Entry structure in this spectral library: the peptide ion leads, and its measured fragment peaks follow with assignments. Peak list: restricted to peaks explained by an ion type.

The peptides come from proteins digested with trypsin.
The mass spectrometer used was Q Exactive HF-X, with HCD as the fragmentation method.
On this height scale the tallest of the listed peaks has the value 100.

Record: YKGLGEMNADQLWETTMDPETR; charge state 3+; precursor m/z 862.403
productMz: 101.073 | rel: 5 | assignment: imm(Q)
productMz: 104.054 | rel: 7 | assignment: imm(M)
productMz: 136.078 | rel: 22 | assignment: imm(Y)
productMz: 159.094 | rel: 47 | assignment: imm(W)
productMz: 175.122 | rel: 12 | assignment: y1
productMz: 187.074 | rel: 5 | assignment: internal GE
productMz: 244.095 | rel: 7 | assignment: internal DQ
productMz: 276.171 | rel: 16 | assignment: y2
productMz: 292.170 | rel: 8 | assignment: b2
productMz: 300.175 | rel: 5 | assignment: internal LW
productMz: 316.134 | rel: 12 | assignment: internal WE
productMz: 502.269 | rel: 100 | assignment: y4
productMz: 604.286 | rel: 7 | assignment: b11^2+
productMz: 617.298 | rel: 22 | assignment: y5
productMz: 648.346 | rel: 7 | assignment: b6
productMz: 660.827 | rel: 6 | assignment: b12^2+
productMz: 748.339 | rel: 28 | assignment: y6
productMz: 818.387 | rel: 7 | assignment: b14^2+
productMz: 849.386 | rel: 30 | assignment: y7
productMz: 893.432 | rel: 6 | assignment: b8
productMz: 950.436 | rel: 53 | assignment: y8
productMz: 1207.562 | rel: 11 | assignment: b11
productMz: 1265.567 | rel: 26 | assignment: y10
productMz: 1320.646 | rel: 22 | assignment: b12
Estimated confidence: firm

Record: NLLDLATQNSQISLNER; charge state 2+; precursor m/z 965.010
productMz: 175.121 | rel: 56 | assignment: y1
productMz: 200.141 | rel: 49 | assignment: a2
productMz: 228.137 | rel: 53 | assignment: b2
productMz: 341.223 | rel: 40 | assignment: b3
productMz: 456.253 | rel: 41 | assignment: b4
productMz: 618.330 | rel: 67 | assignment: y5
productMz: 946.508 | rel: 39 | assignment: y8
productMz: 956.007 | rel: 75 | assignment: precursor-H2O^2+
productMz: 956.500 | rel: 100 | assignment: precursor-NH3^2+
productMz: 1060.553 | rel: 43 | assignment: y9
productMz: 1289.654 | rel: 52 | assignment: y11
productMz: 1360.697 | rel: 48 | assignment: y12
Estimated confidence: good

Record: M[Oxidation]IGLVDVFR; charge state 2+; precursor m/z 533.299
productMz: 120.082 | rel: 7 | assignment: imm(F)
productMz: 143.120 | rel: 4 | assignment: internal IG-CO
productMz: 158.094 | rel: 2 | assignment: y1-NH3
productMz: 171.115 | rel: 2 | assignment: internal IG
productMz: 175.122 | rel: 9 | assignment: y1
productMz: 197.131 | rel: 3 | assignment: b2-CH4SO
productMz: 233.135 | rel: 89 | assignment: a2
productMz: 254.153 | rel: 3 | assignment: b3-CH4SO
productMz: 261.130 | rel: 22 | assignment: b2
productMz: 305.166 | rel: 3 | assignment: y2-NH3
productMz: 318.152 | rel: 19 | assignment: b3
productMz: 322.190 | rel: 5 | assignment: y2
productMz: 385.211 | rel: 2 | assignment: internal GLVD
productMz: 403.241 | rel: 2 | assignment: y7^2+
productMz: 421.261 | rel: 18 | assignment: y3
productMz: 431.238 | rel: 3 | assignment: b4
productMz: 501.299 | rel: 13 | assignment: precursor-CH4SO^2+
productMz: 524.790 | rel: 3 | assignment: precursor-NH3^2+
productMz: 536.290 | rel: 21 | assignment: y4
productMz: 635.359 | rel: 27 | assignment: y5
productMz: 748.445 | rel: 13 | assignment: y6
productMz: 788.437 | rel: 2 | assignment: y7-NH3
productMz: 805.467 | rel: 100 | assignment: y7
productMz: 918.553 | rel: 8 | assignment: y8
Estimated confidence: firm

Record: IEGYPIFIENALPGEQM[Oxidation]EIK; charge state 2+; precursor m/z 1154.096
productMz: 136.078 | rel: 5 | assignment: imm(Y)
productMz: 147.114 | rel: 6 | assignment: y1
productMz: 215.142 | rel: 6 | assignment: a2
productMz: 243.138 | rel: 14 | assignment: b2
productMz: 300.159 | rel: 22 | assignment: b3
productMz: 358.217 | rel: 16 | assignment: internal PIF
productMz: 435.230 | rel: 20 | assignment: a4
productMz: 463.219 | rel: 6 | assignment: b4
productMz: 471.303 | rel: 9 | assignment: internal PIFI
productMz: 560.278 | rel: 5 | assignment: b5
productMz: 600.345 | rel: 10 | assignment: y5-CH4SO
productMz: 664.338 | rel: 5 | assignment: y5
productMz: 673.361 | rel: 5 | assignment: b6
productMz: 792.435 | rel: 5 | assignment: a7
productMz: 820.431 | rel: 10 | assignment: b7
productMz: 883.463 | rel: 26 | assignment: y8-CH4SO
productMz: 922.989 | rel: 7 | assignment: y16^2+
productMz: 929.446 | rel: 5 | assignment: y8-H2O
productMz: 933.513 | rel: 5 | assignment: b8
productMz: 947.462 | rel: 100 | assignment: y8
productMz: 996.544 | rel: 6 | assignment: y9-CH4SO
productMz: 1060.545 | rel: 20 | assignment: y9
productMz: 1131.574 | rel: 8 | assignment: y10
productMz: 1245.630 | rel: 13 | assignment: y11
productMz: 1247.631 | rel: 5 | assignment: b11
productMz: 1374.669 | rel: 19 | assignment: y12
productMz: 1487.760 | rel: 11 | assignment: y13
productMz: 1634.832 | rel: 10 | assignment: y14
productMz: 1844.987 | rel: 8 | assignment: y16
Estimated confidence: firm